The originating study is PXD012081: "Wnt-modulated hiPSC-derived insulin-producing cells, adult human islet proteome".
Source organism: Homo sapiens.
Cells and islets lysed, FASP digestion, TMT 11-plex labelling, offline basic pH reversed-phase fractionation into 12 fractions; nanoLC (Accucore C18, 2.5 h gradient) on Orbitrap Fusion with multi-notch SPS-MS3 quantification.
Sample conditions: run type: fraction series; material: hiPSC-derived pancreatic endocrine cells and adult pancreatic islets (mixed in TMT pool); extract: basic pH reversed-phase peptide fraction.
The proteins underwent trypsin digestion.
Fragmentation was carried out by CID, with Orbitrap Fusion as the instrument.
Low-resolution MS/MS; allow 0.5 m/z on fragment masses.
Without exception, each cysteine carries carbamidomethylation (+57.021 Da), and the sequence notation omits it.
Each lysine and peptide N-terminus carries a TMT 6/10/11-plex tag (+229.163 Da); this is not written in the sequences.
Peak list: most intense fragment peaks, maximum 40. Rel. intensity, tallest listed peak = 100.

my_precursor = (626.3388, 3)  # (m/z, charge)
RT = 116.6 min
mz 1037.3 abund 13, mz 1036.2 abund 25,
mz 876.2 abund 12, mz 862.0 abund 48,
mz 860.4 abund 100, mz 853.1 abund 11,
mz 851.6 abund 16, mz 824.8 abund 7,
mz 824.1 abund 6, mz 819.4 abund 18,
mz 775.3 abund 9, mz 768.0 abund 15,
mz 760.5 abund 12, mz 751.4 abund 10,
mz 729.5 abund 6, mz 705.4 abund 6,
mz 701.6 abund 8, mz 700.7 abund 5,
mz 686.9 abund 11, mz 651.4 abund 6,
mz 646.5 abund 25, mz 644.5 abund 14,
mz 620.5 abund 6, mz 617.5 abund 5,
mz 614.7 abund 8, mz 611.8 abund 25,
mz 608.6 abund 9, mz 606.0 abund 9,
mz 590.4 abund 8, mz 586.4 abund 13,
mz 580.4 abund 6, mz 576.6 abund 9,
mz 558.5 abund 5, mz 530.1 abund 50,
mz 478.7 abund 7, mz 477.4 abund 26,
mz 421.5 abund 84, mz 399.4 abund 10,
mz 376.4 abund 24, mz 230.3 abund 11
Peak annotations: 376.4 [y1], 477.4 [y2], 478.7 [y6(2+)], 530.1 [b7(2+)], 558.5 [a3], 580.4 [b8(2+)], 586.4 [b3], 590.4 [y3], 620.5 [parent-H2O(3+)], 644.5 [b9(2+)], 646.5 [y9(2+)], 751.4 [b11(2+)], 768.0 [y11(2+)], 819.4 [y5]
Proposed peptide: LNESTFDTQITK with a sodium ion in place of a proton (+21.982 Da); the site is not settled (confidence 0.90)
From protein: DNA-dependent protein kinase catalytic subunit (PRKDC, P78527)
Location: 1858-1869
Neutral mass: 1875.995 Da